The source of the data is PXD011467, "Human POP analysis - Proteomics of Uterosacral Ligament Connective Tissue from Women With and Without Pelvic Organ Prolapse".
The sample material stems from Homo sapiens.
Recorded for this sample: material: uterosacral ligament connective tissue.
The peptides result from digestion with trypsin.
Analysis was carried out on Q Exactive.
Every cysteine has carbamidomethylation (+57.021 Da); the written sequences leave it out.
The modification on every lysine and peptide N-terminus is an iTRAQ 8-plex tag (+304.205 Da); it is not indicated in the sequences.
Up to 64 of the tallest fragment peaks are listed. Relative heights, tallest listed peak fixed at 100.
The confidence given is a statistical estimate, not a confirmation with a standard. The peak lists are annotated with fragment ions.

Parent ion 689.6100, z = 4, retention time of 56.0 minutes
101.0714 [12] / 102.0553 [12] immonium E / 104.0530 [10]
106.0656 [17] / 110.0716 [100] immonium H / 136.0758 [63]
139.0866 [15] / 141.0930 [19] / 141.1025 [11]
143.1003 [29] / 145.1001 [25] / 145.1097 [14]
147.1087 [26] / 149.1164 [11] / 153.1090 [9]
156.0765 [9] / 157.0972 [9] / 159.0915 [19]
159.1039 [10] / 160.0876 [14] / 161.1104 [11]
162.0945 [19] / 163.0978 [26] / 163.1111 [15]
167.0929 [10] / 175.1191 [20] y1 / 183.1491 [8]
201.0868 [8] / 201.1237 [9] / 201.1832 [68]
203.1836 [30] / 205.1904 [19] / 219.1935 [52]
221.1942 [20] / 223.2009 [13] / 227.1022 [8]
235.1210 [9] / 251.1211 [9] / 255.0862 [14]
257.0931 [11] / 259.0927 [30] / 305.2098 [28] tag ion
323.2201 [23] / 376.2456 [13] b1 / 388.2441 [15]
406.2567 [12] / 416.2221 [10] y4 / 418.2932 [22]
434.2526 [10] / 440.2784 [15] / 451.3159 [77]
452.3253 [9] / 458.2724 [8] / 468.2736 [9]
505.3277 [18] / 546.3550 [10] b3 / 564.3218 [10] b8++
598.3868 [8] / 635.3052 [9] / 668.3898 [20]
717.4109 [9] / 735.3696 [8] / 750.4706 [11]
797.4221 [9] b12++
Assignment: ALGISPFHEHAEVVFTANDSGPR
Conf.: 0.55
Lower-ranked matches: anything else [0.45]